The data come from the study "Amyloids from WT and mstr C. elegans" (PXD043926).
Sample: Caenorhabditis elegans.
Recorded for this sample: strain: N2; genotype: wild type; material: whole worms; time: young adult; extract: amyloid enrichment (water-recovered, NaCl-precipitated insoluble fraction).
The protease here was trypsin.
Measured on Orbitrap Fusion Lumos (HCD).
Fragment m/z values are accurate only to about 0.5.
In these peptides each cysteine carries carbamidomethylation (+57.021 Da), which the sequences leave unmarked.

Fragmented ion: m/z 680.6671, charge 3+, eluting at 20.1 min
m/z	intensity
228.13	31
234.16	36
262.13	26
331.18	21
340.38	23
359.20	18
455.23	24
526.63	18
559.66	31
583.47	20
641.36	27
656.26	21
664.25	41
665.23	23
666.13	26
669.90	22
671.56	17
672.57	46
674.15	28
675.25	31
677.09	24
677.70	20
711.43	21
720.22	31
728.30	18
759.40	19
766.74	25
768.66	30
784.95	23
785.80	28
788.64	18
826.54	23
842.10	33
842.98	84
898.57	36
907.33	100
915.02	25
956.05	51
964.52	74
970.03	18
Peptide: LNEDLQSEEDKVNHLEK
Certainty: fairly high
Modifications: none; Molecular formula: C85H138N24O34; Monoisotopic mass: 2038.9807 Da; Error: -0.6 ppm; Intensity explained: 21%; Bond coverage: 5 of 16; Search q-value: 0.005; Source protein: Myosin-3 (myo-3, P12844); Location: 1019-1035; Species: Caenorhabditis elegans; Measured neutral mass: 2038.979 Da; Order taken from the database: L1-N2, E3-D4, S7-H14, L15-K17
Marked peaks: [(228.13, "b2"), (455.23, "b4-NH3"), (664.25, "y11++"), (728.30, "y12++"), (784.95, "y13++"), (826.54, "b14++"), (907.33, "y15++")]